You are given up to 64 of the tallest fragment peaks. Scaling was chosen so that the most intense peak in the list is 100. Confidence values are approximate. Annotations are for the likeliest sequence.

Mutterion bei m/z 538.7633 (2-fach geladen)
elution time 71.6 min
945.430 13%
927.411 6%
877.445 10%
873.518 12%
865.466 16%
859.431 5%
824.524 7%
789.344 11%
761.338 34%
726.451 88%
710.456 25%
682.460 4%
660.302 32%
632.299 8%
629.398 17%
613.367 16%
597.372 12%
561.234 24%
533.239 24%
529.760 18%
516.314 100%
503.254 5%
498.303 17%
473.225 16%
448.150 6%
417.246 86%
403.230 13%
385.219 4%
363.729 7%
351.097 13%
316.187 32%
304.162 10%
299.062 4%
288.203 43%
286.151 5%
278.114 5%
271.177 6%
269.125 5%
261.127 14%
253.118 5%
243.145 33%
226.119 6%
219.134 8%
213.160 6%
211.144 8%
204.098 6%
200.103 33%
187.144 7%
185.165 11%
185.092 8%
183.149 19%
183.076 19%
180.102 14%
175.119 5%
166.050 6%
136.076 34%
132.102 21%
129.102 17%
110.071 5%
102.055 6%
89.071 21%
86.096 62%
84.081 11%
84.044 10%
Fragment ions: E-18 immonium 84.044; L/I immonium 86.096; E immonium 102.055; y_1 132.102; y_2 219.134; b_2 261.127; y_3 316.187; b_4 503.254; p-18^2+ 529.760; b_5 632.299; b_6 761.338; b_8-18 927.411; b_8 945.430
Plausible peptides:
1. IM[Oxidation]LEEEPSI (99%)
Elemental formula: C46H77N9O18S | Precursor error: +1.2 ppm | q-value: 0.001 | Protein's organism: Homo sapiens | Precursor neutral mass: 1075.512 Da

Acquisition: The sample analysed here came from Homo sapiens. Conditions of this sample: run type: fraction series; strain: SK-N-MC expressing HLA-A*02:01; material: cells; health: Ewing sarcoma; treatment: interferon gamma; dose: 100 IU/mL; time: 24 h; extract: HLA class I peptides (bb7.2 immunoprecipitation); fraction: 1. Measurement was carried out with no protease digestion. MS/MS on Orbitrap Fusion, fragmentation by HCD.